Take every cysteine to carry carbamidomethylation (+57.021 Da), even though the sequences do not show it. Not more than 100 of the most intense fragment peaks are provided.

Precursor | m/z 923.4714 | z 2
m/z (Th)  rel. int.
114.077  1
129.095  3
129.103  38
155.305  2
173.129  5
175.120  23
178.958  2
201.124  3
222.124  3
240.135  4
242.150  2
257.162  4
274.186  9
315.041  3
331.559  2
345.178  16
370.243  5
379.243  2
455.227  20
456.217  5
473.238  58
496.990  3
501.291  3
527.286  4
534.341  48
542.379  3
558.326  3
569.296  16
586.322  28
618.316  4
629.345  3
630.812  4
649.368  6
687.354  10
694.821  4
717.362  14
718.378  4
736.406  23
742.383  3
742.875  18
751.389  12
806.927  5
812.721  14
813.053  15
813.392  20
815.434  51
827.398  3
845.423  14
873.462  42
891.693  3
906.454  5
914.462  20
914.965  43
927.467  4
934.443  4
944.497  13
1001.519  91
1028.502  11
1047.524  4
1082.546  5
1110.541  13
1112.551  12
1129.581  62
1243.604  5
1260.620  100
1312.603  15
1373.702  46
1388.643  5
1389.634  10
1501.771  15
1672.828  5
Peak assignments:
mz,ion
175.120,y1 +R
274.186,y2 +V
534.341,y4 +FI
649.368,y5 +D
736.406,y6 +S
873.462,y7 +H
944.497,y8 +A
1001.519,y9 +G
1129.581,y10 +Q
1260.620,y11 +M
630.812,y11++
1373.702,y12 +I
687.354,y12++
1501.771,y13 +Q
751.389,y13++
815.434,y14++ +K
345.178,b3 +SEK
473.238,b4 +Q
586.322,b5 +I
717.362,b6 +M
845.423,b7 +Q
1110.541,b10 +GAH
1312.603,b12 +SD
257.162,y2-NH3
370.243,y3-NH3
927.467,y8-NH3
1112.551,y10-NH3
1243.604,y11-NH3
742.383,y13-H2O++
742.875,y13-NH3++
806.927,y14-NH3++
455.227,b4-H2O
569.296,b5-NH3
558.326,a5
1082.546,a10
914.462,precursor-H2O++
914.965,precursor-NH3++
242.150,int. QI
501.291,int. KQIM
Match: SEKQIMQGAHSDFIVR
Reliability: 99%
Also possible: none in contention
Theoretical neutral mass: 1844.9203 Da
Mass error: +4.3 ppm
Intensity explained: 82%
Neutral mass: 1844.928 Da
Order taken from the database: S1-E2, F13-I14

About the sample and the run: Taxon: Homo sapiens. Digest: trypsin. Method used for fragmentation: HCD.